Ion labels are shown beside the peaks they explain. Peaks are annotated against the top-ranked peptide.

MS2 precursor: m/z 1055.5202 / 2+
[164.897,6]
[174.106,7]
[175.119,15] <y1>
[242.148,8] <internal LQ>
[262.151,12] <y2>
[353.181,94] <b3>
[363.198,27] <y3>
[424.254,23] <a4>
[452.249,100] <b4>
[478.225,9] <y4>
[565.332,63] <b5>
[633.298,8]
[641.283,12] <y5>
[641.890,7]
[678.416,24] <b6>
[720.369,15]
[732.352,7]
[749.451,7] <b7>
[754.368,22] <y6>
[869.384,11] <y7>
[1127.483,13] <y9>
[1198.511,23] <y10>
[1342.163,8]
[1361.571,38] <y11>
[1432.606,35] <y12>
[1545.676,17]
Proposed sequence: [-17.0265]-QLQVLLAYAEEDIYDTSR, probability 99%
Monoisotopic mass: 2109.0266 Da
Matched intensity: 88%
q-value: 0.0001
Protein match: Small subunit processome component 20 homolog (UTP20, O75691)
Order not shown by the fragments: Q1-Q3

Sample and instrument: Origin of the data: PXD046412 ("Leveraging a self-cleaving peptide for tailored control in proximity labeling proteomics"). Material from Homo sapiens was analysed. Sample conditions: material: cells; extract: streptavidin pull-down of biotinylated proteins. The digest was prepared with trypsin. MS/MS acquired on Q Exactive HF. Peaks come from MaxQuant's processed lists, in which most multiply charged fragments are given as 1+.